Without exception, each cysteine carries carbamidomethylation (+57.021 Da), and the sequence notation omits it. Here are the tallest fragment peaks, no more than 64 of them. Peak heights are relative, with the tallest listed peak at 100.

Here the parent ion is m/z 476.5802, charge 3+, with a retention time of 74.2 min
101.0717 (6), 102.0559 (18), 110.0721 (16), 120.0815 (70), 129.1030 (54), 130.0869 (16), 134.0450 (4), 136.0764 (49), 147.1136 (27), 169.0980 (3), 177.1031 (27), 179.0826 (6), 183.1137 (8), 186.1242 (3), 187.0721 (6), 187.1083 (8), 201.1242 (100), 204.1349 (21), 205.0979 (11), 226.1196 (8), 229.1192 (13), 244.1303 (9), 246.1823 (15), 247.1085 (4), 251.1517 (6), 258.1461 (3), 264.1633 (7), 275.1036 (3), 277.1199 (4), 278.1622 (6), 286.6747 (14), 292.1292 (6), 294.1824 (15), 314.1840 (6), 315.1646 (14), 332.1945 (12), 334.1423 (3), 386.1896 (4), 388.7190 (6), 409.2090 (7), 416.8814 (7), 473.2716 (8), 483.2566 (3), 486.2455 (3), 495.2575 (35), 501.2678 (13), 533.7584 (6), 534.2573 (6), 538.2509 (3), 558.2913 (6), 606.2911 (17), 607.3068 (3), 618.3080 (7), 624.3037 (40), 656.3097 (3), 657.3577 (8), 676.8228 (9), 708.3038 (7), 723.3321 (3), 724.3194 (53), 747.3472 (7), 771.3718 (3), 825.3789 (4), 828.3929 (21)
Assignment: VDKSAVGFEYQGK (secure)
Modified residues: none | Elemental formula: C64H98N16O21 | Calculated mass: 1426.7092 Da | Error: +6.7 ppm | Bonds covered: 8 of 12 | Measured neutral mass: 1426.719 Da | Stretches of unproven order: V1-A5
Marked peaks: 147.11 y1 | 204.13 y2 | 332.19 y3 | 495.26 y4 | 624.30 y5 | 771.37 y6 | 386.19 y6++ | 828.39 y7 | 501.27 b5 | 657.36 b7 | 129.10 y1-H2O | 130.09 y1-NH3 | 186.12 y2-H2O | 314.18 y3-H2O | 315.16 y3-NH3 | 606.29 y5-H2O | 534.26 y10-H2O++ | 656.31 y12-NH3++ | 483.26 b5-H2O | 187.11 a2 | 473.27 a5 | 177.10 internal GF-CO | 205.10 internal GF | 244.13 internal DK | 258.15 internal SAV | 277.12 internal FE | 292.13 internal YQ | 334.14 internal GFE | 101.07 Imm-Q | 102.06 Imm-E | 120.08 Imm-F | 136.08 Imm-Y

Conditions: Species sampled: Homo sapiens. Recorded for this sample: material: colorectal tissue, microdissected cells (FFPE); clinical group: adenoma. The digest was prepared with trypsin. The experiment used HCD for fragmentation.